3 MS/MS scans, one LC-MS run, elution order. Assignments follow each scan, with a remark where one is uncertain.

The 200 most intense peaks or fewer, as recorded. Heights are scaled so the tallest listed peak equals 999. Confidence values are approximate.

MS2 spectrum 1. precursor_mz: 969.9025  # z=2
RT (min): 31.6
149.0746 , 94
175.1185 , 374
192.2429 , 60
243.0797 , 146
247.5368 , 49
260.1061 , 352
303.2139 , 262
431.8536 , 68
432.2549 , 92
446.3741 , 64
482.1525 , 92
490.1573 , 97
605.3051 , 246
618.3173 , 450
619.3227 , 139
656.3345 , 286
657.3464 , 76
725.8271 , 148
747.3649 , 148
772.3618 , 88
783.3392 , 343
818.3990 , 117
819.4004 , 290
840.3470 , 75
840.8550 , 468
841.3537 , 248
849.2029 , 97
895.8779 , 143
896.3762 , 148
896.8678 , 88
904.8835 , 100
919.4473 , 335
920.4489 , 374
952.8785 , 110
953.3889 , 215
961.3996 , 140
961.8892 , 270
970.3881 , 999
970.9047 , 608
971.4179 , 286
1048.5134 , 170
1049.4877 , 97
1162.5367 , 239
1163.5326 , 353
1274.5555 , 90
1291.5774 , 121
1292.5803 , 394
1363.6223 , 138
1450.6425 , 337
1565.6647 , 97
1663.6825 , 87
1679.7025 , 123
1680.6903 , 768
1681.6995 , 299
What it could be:
  MQNDSAEN[Deamidated]ETAEGEEKR	45%
Neutral mass: 1937.790 Da
Ion assignments: 175.1185 = y1; 243.0797 = b2-NH3; 260.1061 = b2; 303.2139 = y2; 432.2549 = y3; 618.3173 = y5; 619.3227 = y5 13C; 725.8271 = y13(2+); 747.3649 = y6; 783.3392 = y14(2+); 818.3990 = y7; 840.3470 = y15(2+); 895.8779 = y16-NH3(2+); 896.3762 = y16-NH3(2+) 13C; 919.4473 = y8; 920.4489 = y8 13C; 961.3996 = p-NH3(2+); 1048.5134 = y9; 1163.5326 = y10; 1274.5555 = y11-H2O; 1292.5803 = y11; 1363.6223 = y12; 1450.6425 = y13; 1565.6647 = y14; 1679.7025 = y15

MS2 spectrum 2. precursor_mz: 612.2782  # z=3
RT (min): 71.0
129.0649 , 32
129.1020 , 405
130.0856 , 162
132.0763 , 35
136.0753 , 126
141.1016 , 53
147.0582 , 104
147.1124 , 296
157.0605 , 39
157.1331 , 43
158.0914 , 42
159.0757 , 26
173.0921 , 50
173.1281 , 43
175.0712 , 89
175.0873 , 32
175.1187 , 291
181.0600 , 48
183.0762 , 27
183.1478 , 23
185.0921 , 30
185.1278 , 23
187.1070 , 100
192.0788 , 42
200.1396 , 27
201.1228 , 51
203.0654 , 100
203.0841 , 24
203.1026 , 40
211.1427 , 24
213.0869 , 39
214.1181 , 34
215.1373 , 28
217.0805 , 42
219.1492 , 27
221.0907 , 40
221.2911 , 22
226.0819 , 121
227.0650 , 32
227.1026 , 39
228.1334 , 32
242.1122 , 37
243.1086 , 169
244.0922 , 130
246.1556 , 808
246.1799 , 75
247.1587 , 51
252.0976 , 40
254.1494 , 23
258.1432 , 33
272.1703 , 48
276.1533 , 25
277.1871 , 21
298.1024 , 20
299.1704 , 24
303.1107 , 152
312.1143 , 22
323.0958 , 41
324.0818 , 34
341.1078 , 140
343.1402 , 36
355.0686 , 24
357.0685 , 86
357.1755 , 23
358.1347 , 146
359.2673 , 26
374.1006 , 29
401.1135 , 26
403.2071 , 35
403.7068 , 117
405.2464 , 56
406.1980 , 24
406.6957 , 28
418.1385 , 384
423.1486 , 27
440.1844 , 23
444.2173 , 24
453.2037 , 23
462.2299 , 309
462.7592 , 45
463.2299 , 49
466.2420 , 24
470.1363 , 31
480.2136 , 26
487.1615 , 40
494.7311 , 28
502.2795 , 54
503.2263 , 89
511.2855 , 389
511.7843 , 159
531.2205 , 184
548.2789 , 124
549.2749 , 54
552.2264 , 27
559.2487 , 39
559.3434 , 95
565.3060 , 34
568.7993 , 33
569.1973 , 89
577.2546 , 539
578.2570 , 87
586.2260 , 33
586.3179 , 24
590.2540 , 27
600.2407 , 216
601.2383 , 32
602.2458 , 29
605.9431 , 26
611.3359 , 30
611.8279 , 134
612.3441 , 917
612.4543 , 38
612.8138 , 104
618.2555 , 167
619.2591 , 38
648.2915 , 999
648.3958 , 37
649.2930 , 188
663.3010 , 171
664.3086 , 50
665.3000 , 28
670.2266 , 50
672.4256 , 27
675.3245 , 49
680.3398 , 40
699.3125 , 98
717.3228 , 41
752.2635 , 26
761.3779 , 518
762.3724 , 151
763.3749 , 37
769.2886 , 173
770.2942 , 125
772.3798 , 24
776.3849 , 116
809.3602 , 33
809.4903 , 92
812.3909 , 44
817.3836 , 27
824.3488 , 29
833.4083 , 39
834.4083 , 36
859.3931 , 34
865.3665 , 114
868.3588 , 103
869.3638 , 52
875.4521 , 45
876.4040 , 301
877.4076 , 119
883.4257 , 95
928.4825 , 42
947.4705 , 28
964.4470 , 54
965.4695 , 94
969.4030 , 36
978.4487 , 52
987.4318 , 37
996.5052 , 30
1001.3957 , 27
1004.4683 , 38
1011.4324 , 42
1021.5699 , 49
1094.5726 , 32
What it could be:
  C[Propionamide]QDLSVNQDLADTDAR	75%
Neutral mass: 1833.813 Da
Ion assignments: 147.0582 = a1; 157.1331 = int(LA-CO); 158.0914 = y1-NH3; 173.1281 = int(LS-CO); 175.1187 = y1; 185.1278 = int(LA); 187.1070 = int(SV); 201.1228 = int(LS); 214.1181 = int(VN); 217.0805 = int(DT); 243.1086 = int(NQ); 244.0922 = int(QD); 246.1556 = y2; 247.1587 = y2 13C; 303.1107 = b2; 357.1755 = int(QDL); 358.1347 = int(NQD); 401.1135 = b3-NH3; 418.1385 = b3; 444.2173 = y4-H2O; 462.2299 = y4; 463.2299 = y4 13C; 503.2263 = a4; 531.2205 = b4; 559.2487 = y5-H2O; 577.2546 = y5; 578.2570 = y5 13C; 600.2407 = b5-H2O; 601.2383 = b5-H2O 13C; 618.2555 = b5; 619.2591 = b5 13C; 648.2915 = y6; 649.2930 = y6 13C; 699.3125 = b6-H2O; 717.3228 = b6; 761.3779 = y7; 876.4040 = y8; 877.4076 = y8 13C; 987.4318 = y9-NH3; 1004.4683 = y9

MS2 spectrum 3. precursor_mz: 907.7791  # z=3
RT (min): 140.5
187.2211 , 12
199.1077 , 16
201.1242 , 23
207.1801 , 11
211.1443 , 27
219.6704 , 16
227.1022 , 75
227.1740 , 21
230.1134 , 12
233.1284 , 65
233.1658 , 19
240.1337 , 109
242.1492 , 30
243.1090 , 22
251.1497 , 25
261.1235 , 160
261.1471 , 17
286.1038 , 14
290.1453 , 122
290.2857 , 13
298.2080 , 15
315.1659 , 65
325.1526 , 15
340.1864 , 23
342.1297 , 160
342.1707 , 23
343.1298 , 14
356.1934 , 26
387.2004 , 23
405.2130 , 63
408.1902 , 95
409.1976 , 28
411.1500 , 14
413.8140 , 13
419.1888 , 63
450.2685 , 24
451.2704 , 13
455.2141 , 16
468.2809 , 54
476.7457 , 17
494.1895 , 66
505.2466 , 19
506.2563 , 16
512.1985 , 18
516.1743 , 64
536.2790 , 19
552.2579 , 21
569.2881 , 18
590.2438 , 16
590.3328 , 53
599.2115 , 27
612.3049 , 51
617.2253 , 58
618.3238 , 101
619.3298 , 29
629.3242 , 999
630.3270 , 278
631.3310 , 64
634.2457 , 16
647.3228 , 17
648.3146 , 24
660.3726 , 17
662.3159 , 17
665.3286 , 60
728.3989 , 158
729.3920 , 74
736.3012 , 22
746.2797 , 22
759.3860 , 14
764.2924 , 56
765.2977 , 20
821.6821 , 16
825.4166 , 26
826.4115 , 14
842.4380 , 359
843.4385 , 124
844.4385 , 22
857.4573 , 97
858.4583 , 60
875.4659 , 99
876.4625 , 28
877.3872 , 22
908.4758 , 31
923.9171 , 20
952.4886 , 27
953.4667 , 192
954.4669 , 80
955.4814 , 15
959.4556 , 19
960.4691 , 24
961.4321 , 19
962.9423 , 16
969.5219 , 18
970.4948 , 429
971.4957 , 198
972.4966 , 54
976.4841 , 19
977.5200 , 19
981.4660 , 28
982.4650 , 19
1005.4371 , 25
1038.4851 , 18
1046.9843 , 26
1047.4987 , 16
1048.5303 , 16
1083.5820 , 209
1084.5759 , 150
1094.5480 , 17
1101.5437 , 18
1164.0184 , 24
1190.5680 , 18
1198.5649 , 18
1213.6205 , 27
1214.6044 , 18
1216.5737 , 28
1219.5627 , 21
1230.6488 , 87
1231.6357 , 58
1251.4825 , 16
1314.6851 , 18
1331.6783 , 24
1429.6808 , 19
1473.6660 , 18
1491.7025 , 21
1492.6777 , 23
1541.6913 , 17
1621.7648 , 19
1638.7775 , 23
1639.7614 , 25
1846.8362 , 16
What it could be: unidentified
Neutral mass: 2720.315 Da

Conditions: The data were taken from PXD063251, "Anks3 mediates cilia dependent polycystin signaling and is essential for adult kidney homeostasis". Organism of origin: Mus musculus. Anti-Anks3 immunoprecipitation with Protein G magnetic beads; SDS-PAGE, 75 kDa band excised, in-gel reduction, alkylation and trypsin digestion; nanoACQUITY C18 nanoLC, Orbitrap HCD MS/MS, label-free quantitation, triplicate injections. Recorded for this sample: strain: Pkd1 flox/flox; Pax8rtTA; TetOCre; material: primary kidney cell culture; extract: anti-Anks3 immunoprecipitate, 75 kDa gel band. Protease used: trypsin. The experiment used Q Exactive Plus as its mass spectrometer.